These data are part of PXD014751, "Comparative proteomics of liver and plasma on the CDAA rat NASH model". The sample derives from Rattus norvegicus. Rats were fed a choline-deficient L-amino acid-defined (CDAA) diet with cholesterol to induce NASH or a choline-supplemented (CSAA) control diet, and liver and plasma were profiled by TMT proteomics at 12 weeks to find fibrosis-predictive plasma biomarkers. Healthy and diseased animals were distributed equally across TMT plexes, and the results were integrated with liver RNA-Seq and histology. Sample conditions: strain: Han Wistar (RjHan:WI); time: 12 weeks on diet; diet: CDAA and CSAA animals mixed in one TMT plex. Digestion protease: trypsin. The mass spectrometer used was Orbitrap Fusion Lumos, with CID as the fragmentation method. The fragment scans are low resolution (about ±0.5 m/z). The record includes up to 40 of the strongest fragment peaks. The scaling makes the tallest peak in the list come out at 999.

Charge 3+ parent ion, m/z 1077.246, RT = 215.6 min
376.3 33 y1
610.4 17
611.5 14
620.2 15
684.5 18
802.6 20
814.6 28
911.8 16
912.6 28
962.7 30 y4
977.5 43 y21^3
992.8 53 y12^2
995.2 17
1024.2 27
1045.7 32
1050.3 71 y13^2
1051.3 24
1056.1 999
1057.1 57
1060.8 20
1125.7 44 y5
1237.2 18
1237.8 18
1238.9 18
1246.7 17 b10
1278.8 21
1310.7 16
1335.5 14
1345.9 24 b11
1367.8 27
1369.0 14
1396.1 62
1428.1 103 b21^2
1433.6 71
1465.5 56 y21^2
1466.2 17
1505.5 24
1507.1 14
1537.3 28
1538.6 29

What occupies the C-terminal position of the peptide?
Lysine, symbol K.

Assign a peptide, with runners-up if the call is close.
[TMT6plex]-APVIM[Oxidation]GSTEDVQEFLEIYNK[TMT6plex]DK[TMT6plex]
Assignment confidence: 99%

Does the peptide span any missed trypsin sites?
After K20; 1 in total.

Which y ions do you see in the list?
y1, y4, y5, y12, y13 and y21.

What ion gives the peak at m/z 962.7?
At m/z 962.7: y4, corresponding to the last 4 residues (NKDK), charge 1+.

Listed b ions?
b10, b11 and b21.